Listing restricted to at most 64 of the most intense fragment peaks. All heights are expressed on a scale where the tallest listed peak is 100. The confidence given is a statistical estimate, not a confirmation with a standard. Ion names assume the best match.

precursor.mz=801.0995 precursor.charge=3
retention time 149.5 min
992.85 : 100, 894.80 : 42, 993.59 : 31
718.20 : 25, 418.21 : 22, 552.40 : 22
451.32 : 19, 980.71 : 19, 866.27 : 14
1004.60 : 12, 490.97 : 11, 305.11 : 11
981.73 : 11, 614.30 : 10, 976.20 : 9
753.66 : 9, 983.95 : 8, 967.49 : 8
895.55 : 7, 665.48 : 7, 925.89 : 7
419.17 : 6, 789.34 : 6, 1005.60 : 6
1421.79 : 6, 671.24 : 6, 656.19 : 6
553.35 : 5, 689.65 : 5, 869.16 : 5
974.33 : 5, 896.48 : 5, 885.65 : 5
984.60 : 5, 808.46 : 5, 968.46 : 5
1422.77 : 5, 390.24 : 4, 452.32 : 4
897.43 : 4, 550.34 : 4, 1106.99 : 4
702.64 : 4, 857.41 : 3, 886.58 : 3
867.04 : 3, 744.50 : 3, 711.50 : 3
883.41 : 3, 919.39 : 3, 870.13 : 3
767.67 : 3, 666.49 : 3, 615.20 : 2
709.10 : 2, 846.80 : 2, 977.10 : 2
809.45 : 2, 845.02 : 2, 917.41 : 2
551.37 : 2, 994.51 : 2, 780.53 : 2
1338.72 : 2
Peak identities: [(451.32, "y1 +K[TMTpro]"), (552.40, "y2 +T"), (665.48, "y3 +L"), (980.71, "y6 +PAF"), (490.97, "y6²⁺"), (689.65, "y10²⁺"), (718.20, "y11²⁺ +G"), (753.66, "y12²⁺ +A"), (866.27, "y15²⁺ +PGA"), (894.80, "y16²⁺ +G"), (992.85, "y18²⁺ +PV"), (305.11, "b2 +[Acetyl]-M[Oxidation]D"), (418.21, "b3 +L"), (614.30, "b5 +PV"), (671.24, "b6 +G"), (967.49, "b10"), (1421.79, "b15"), (711.50, "b15²⁺"), (976.20, "b20²⁺"), (744.50, "y12-H2O²⁺"), (390.24, "a3"), (419.17, "b3 iso1"), (452.32, "y1 iso1"), (553.35, "y2 iso1"), (615.20, "b5 iso1"), (666.49, "y3 iso1"), (968.46, "b10 iso1"), (981.73, "y6 iso1"), (1422.77, "b15 iso1")]
ID: [Acetyl]-M[Oxidation]DLPVGPGAAGPSNVPAFLTK[TMTpro] (confident)
Modified residues: acetylation on the N-terminus, oxidation on M1 and a TMTpro tag on K21 | Elemental formula: C102[13C]7H174N24[15N]2O32S | Monoisotopic mass: 2400.2684 Da | Precursor error: +3.5 ppm | Matched intensity: 70% | Backbone bonds with an ion: 11 of 20 | Protein match: Heat shock factor protein 1 (HSF1, Q00613) | Residues: 1-21 | Protein's organism: Homo sapiens

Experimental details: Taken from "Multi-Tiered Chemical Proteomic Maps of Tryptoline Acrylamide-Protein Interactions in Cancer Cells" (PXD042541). Sample organism: Homo sapiens. Sample conditions: strain: Ramos; material: cells. The proteins were cleaved with trypsin. The experiment used CID for fragmentation. Fragment tolerance: 0.5 m/z.